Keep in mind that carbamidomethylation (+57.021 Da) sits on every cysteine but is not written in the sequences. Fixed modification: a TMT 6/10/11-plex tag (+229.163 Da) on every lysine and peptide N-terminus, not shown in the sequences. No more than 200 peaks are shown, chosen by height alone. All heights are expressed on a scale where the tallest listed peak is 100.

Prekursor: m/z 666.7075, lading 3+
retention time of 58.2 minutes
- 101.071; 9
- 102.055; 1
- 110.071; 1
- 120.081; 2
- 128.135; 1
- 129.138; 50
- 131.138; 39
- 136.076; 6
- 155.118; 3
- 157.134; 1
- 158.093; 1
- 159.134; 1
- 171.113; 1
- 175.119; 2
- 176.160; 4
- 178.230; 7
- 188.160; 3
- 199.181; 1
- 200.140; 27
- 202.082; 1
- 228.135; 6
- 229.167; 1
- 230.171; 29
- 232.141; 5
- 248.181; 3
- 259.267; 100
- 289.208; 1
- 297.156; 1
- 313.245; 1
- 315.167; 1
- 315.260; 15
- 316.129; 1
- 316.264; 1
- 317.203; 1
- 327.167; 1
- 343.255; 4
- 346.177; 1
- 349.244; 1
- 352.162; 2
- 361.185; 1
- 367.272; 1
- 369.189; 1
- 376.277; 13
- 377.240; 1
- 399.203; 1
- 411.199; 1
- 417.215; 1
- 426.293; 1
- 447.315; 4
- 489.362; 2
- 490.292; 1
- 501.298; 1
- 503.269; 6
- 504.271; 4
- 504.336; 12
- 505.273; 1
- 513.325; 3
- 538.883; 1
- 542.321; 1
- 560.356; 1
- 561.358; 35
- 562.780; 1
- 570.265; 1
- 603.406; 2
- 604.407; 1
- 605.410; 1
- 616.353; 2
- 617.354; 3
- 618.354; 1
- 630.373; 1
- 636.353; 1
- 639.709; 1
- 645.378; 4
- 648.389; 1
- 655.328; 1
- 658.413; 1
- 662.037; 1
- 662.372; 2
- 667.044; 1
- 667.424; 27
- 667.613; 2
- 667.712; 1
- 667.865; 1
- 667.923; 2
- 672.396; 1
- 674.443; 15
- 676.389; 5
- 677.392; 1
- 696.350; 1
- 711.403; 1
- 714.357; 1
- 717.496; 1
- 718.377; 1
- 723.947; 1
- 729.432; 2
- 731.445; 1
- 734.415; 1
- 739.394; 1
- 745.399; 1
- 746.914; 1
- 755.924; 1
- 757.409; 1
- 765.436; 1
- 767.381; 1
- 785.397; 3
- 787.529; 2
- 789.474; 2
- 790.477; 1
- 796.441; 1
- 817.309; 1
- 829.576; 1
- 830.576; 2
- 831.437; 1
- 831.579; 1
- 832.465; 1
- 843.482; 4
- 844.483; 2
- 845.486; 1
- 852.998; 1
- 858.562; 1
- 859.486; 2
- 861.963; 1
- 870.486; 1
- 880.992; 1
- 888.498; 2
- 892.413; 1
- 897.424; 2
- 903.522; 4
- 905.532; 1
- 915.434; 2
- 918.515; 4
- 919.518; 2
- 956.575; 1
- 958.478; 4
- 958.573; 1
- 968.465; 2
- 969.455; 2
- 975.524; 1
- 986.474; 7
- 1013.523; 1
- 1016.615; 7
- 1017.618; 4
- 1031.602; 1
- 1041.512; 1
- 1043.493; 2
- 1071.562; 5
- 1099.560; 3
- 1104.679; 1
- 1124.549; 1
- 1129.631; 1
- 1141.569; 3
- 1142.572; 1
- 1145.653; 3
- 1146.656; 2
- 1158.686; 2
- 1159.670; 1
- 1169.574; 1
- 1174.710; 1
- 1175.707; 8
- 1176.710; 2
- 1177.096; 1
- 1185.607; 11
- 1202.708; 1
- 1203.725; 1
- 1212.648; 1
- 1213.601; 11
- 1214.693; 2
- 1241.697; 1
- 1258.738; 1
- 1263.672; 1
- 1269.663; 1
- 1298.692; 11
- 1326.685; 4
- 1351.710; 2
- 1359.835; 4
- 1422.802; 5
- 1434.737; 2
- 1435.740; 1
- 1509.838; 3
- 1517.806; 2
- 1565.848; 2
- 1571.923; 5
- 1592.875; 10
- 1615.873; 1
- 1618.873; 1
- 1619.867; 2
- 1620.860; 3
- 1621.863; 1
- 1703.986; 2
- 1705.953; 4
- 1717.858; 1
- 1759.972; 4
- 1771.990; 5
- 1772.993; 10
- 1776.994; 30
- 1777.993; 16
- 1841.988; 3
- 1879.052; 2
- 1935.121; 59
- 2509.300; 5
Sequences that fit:
#1 IM(+15.99)SYIEIGKQEGR	0.90
Modifications: oxidation on M2; Calculated mass: 1997.1021 Da; Precursor error: -0.7 ppm; Species: Bacillus subtilis
Annotated peaks: {"101.071": "immonium Q", "102.055": "immonium E", "128.135": "reporter", "129.138": "reporter", "131.138": "reporter", "136.076": "immonium Y", "158.093": "y1-NH3+", "175.119": "y1+", "230.171": "intact tag", "232.141": "y2+", "315.260": "a1+", "316.264": "a1+ 13C", "343.255": "b1+", "361.185": "y3+", "426.293": "b2-CH4SO+", "490.292": "b2+", "513.325": "b3-CH4SO+", "645.378": "precursor-CH4SO+++", "676.389": "b4-CH4SO+", "677.392": "b4-CH4SO+ 13C", "711.403": "y10++", "789.474": "b5-CH4SO+", "790.477": "b5-CH4SO+ 13C", "903.522": "y6+", "918.515": "b6-CH4SO+", "919.518": "b6-CH4SO+ 13C", "1016.615": "y7+", "1017.618": "y7+ 13C", "1031.602": "b7-CH4SO+", "1145.653": "y8+", "1146.656": "y8+ 13C", "1258.738": "y9+"}

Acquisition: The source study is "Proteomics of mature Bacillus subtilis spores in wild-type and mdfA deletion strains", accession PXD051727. Taxonomy: Bacillus subtilis PY79. Experimental condition: strain: PY79; material: mature spores; extract: high pH reversed-phase peptide fraction; fraction: 5. Proteins were proteolysed with trypsin. Source instrument: Orbitrap Fusion.